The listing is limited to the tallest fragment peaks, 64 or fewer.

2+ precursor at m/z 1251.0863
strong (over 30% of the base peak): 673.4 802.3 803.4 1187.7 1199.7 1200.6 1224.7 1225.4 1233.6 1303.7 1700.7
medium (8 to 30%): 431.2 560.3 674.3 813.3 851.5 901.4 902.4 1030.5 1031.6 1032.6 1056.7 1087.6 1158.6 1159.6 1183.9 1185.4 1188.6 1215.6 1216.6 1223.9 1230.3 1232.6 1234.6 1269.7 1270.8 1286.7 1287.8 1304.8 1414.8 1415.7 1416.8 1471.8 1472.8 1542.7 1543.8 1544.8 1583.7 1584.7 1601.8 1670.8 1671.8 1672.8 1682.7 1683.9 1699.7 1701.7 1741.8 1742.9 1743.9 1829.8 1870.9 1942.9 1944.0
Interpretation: EMELEQAQQQQQEVELEQQR
Certainty: confident, 99%
Close rivals: -
Chemical formula: C101H165N31O41S | Calculated monoisotopic mass: 2500.1500 Da | Bonds covered: 13 of 19 | From protein: Uncharacterized protein (CHLRE_16g680150v5, A0A2K3CV55) | Protein's organism: Chlamydomonas reinhardtii | Precursor neutral mass: 2500.158 Da
Annotation: 431.2 y(3), 560.3 y(4), 673.4 y(5), 802.3 y(6), 901.4 y(7), 1030.5 y(8), 1158.6 y(9), 1286.7 y(10), 1414.8 y(11), 1542.7 y(12), 1670.8 y(13), 1741.8 y(14), 1056.7 y(17)^2, 1215.6 b(10), 1471.8 b(12), 1699.7 b(14), 813.3 b(7)-H2O, 1583.7 b(13)-NH3, 1682.7 b(14)-NH3, 674.3 y(5) M+1, 803.4 y(6) M+1, 902.4 y(7) M+1, 1287.8 y(10) M+1, 1415.7 y(11) M+1, 1543.8 y(12) M+1, 1584.7 b(13)-NH3 M+1, 1683.9 b(14)-NH3 M+1

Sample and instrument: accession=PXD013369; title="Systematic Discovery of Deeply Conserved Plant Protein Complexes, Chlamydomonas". Organism(s): Chlamydomonas reinhardtii. Sample details: run type: fraction series; material: whole cells; fraction: 50. The digest was prepared with trypsin. Method used for fragmentation: CID. Fragments were measured at unit resolution, so match them within 0.5 m/z.